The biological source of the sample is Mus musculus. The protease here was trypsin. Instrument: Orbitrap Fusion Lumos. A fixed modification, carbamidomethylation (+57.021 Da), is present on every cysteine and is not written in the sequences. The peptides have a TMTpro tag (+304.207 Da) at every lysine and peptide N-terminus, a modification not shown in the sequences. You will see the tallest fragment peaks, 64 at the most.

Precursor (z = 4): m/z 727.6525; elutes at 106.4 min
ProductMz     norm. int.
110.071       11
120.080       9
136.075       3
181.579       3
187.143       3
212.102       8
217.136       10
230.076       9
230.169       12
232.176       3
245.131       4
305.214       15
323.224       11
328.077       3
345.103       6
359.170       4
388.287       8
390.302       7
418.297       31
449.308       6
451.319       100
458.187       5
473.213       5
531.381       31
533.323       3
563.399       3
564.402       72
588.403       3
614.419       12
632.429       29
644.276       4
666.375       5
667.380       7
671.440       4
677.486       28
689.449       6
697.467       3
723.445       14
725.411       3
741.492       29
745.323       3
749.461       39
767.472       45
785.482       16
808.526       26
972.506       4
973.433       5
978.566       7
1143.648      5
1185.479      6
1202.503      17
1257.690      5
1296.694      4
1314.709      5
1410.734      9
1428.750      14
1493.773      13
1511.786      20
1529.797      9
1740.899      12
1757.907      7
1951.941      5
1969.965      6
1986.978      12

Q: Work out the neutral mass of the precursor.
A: 2906.581 Da, the result of (m/z minus 1.00728) times 4.

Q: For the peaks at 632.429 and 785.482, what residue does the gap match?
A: The match is histidine (H) with oxidation: gap 153.053, residue mass 153.054.

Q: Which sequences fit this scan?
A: IITH[Oxidation]PNFNGNTLDNDIMLIK (90%)

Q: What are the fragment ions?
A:
110.071	H immonium
120.080	F immonium
212.102	internal PN
217.136	internal IM-CO
230.076	internal DN
245.131	internal IM
305.214	intact tag
345.103	internal DND
359.170	internal PNF
390.302	a1
418.297	b1
451.319	y1
458.187	internal LDND
473.213	internal PNFN
531.381	b2
564.402	y2
614.419	b3-H2O
632.429	b3
644.276	internal PNFNGN
677.486	y3
767.472	b4-H2O
785.482	b4
808.526	y4
978.566	b6-H2O
1143.648	b7
1257.690	b8
1296.694	b9-H2O
1314.709	b9
1410.734	b10-H2O
1428.750	b10
1511.786	b11-H2O
1529.797	b11
1757.907	b13
1969.965	b15-NH3
1986.978	b15

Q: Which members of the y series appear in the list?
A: y1, y2, y3 and y4.

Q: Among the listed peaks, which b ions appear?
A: b1, b2, b3, b4, b7, b8, b9, b10, b11, b13 and b15.